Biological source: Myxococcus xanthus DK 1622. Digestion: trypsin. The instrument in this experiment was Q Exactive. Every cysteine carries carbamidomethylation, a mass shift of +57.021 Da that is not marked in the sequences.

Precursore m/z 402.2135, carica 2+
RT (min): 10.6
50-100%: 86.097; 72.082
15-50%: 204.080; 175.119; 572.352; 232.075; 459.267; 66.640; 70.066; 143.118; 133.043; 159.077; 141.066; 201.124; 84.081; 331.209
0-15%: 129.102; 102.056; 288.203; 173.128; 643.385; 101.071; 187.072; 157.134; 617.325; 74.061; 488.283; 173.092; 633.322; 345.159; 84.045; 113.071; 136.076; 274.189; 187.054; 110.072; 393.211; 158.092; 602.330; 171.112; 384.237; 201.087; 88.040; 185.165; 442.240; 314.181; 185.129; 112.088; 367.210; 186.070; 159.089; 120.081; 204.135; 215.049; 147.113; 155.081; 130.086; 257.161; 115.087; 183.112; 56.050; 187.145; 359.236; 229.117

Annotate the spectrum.
ion	m/z
y1	175.119
y2	274.189
y3	331.209
y4	459.267
y5	572.352
y6	643.385
b2	232.075
b3	345.159
y1-NH3	158.092
y2-NH3	257.161
y3-NH3	314.181
y4-NH3	442.240
a1	133.043
a2	204.080
p-H2O++	393.211
int. AI-CO	157.134
int. AI	185.129
imm(V)	72.082
imm(Q-NH3)	84.045
imm(L/I)	86.097
imm(Q)	101.071
imm(R-NH3)	112.088

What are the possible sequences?
CAIQGVR, 99%